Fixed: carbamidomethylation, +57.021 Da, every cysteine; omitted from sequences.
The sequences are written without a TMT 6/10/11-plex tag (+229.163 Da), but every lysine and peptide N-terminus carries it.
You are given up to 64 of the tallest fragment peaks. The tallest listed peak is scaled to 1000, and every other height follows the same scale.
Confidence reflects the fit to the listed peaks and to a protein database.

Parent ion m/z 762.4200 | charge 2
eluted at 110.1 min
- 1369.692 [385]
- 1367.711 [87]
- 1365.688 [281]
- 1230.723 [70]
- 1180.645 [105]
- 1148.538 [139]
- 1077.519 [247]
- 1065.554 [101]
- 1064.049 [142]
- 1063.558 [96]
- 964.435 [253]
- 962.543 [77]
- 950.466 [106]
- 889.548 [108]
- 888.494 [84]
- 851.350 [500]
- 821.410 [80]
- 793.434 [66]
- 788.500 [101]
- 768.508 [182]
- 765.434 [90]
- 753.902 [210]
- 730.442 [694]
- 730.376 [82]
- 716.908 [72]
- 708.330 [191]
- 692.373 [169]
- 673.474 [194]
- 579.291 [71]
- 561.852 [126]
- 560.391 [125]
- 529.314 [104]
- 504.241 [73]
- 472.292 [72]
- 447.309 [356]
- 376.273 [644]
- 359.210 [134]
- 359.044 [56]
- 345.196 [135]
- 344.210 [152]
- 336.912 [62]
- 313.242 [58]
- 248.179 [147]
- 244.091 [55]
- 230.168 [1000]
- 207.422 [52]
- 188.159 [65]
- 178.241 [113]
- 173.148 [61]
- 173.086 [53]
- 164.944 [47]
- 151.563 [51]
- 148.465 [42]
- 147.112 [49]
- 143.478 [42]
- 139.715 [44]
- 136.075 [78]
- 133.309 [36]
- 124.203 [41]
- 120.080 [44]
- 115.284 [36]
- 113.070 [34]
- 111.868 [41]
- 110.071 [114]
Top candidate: NCMTDLLAK
P(correct): 0.99
PTMs: only the fixed ones
Precursor mass error: +0.1 ppm
Cleavages seen: 8 of 8
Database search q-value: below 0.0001
Annotated peaks: y(1) at 376.273, y(2) at 447.309, y(3) at 560.391, y(4) at 673.474, y(5) at 788.500, y(6) at 889.548, b(1) at 344.210, b(2) at 504.241, b(5) at 851.350, b(6) at 964.435, b(7) at 1077.519, p-NH3 2+ at 753.902, cleaved tag at 230.168

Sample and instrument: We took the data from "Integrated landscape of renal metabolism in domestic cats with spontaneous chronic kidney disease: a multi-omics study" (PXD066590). The sample analysed here came from Felis catus. Conditions of this sample: material: kidney cortex. The digest was prepared with trypsin. Which instrument? Orbitrap Fusion Lumos.